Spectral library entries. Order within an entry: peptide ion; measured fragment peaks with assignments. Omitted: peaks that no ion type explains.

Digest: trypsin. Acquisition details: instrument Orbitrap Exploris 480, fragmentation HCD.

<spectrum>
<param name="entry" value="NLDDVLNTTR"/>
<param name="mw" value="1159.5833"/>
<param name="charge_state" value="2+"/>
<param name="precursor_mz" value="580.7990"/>
<mass_to_charge>933.462 200.139 604.341 818.435 228.134 703.409 491.257 458.187 175.119 229.116 915.459 201.122 377.217 916.442 343.160 211.107 344.145 529.261 1046.538 276.166 326.134 441.161 330.128 557.256 474.230 587.312 158.092</mass_to_charge>
<RelativeIntensity>100.0 92.9 36.5 31.9 25.4 19.8 16.0 7.2 5.7 5.2 5.0 4.6 4.5 4.2 4.1 3.9 3.5 2.9 2.7 2.6 2.6 2.5 2.4 2.3 2.0 1.8 1.6</RelativeIntensity>
<ann>"y8" "a2" "y5" "y7" "b2" "y6" "y4" "b4" "y1" "internal LD" "y8-H2O" "internal LD-CO" "y3" "y8-NH3" "b3" "b2-NH3" "internal LDD" "a5" "y9" "y2" "b3-NH3" "b4-NH3" "internal DDV" "b5" "y4-NH3" "y5-NH3" "y1-NH3"</ann>
</spectrum>
Estimated probability: 0.99

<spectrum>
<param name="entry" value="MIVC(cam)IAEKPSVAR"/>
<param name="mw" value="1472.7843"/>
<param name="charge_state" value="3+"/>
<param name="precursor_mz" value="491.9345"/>
<mass_to_charge>217.137 615.337 565.803 529.309 857.485 104.053 245.131 970.568 175.119 657.403 786.449 485.788 671.879 373.189 102.055 429.249</mass_to_charge>
<RelativeIntensity>100.0 68.0 47.9 45.3 40.4 38.9 24.0 22.1 21.6 19.2 18.7 17.3 16.8 12.7 9.3 9.2</RelativeIntensity>
<ann>"a2" "y11++" "y10++" "y5" "y8" "M immonium" "b2" "y9" "y1" "y6" "y7" "y9++" "y12++" "internal IVC(cam)" "E immonium" "y8++"</ann>
</spectrum>
Estimated probability: 0.99

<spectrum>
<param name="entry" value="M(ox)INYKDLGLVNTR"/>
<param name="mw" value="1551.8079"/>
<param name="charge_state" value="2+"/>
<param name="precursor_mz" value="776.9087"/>
<mass_to_charge>744.912 887.495 1015.590 233.132 1292.697 772.469 659.386 646.852 1178.656 104.053 375.169 1145.600 261.126 175.119 768.400 311.171 390.210 538.233 489.280 136.076 781.355 1275.665 589.830</mass_to_charge>
<RelativeIntensity>100.0 50.8 32.2 27.0 26.6 26.5 24.8 24.0 22.0 20.8 16.0 15.9 14.4 12.6 10.4 9.0 8.6 8.4 8.1 7.5 7.4 5.9 5.2</RelativeIntensity>
<ann>"prec-CH4SO++" "y8" "y9" "a2" "y11" "y7" "y6" "y11++" "y10" "M immonium" "b3" "b10-H2O" "b2" "y1" "prec-NH3++" "b3-CH4SO" "y3" "b4" "y4" "Y immonium" "b6" "y11-NH3" "y10++"</ann>
</spectrum>
Estimated probability: 0.99

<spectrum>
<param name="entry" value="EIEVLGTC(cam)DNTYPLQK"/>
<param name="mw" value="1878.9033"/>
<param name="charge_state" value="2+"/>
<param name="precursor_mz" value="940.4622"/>
<mass_to_charge>485.309 1297.583 372.176 1296.589 471.245 1410.667 354.166 243.134 215.139 1409.675 225.123 453.234 229.118 129.102 749.414 648.372 147.113 1240.556 275.171 102.055 1138.520 1279.572 1239.563 978.491 443.251 101.071 342.203 339.204 1278.572</mass_to_charge>
<RelativeIntensity>100.0 76.9 73.0 54.3 44.3 42.8 33.3 31.9 29.6 26.7 21.0 19.2 18.7 18.4 16.4 15.7 15.4 15.1 14.2 13.5 12.9 11.6 11.1 10.2 9.4 9.3 8.8 8.8 8.5</RelativeIntensity>
<ann>"y4" "y11 isotope" "b3" "y11" "b4" "y12 isotope" "b3-H2O" "b2" "a2" "y12" "b2-H2O" "b4-H2O" "internal EV" "y1-H2O" "y6" "y5" "y1" "y10 isotope" "y2" "a1" "y9" "y11-NH3" "y10" "y8" "a4" "Q immonium" "internal IEV" "internal PLQ" "y11-H2O"</ann>
</spectrum>
Estimated probability: 0.99

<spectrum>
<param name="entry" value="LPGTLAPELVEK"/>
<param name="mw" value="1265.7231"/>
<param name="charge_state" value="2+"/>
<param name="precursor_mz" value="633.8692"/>
<mass_to_charge>577.327 714.403 1056.595 785.440 129.102 568.321 898.524 183.149 147.113 256.129 211.144 369.214 440.251 999.572 155.081 130.086 276.155 1153.650 624.863 258.144 229.118 341.220 351.204 238.118 892.519 215.139 197.128 169.098 268.165 779.424</mass_to_charge>
<RelativeIntensity>100.0 78.2 63.3 58.4 45.0 45.0 31.6 31.3 29.4 27.3 24.0 22.3 21.2 17.9 17.4 16.6 15.0 14.1 12.0 11.8 11.6 11.3 10.3 9.7 9.3 8.8 8.5 8.1 7.9 7.9</RelativeIntensity>
<ann>"y11++" "y6" "y10" "y7" "y1-H2O" "y11-H2O++" "y8" "a2" "y1" "internal PGT" "b2" "b4" "internal PGTLA" "y9" "internal PG" "y1-NH3" "y2" "y11" "prec-H2O++" "y2-H2O" "internal VE" "a4" "b4-H2O" "internal PGT-H2O" "b9" "internal TL" "internal TL-H2O" "internal AP" "b3" "b8"</ann>
</spectrum>
Estimated probability: 0.99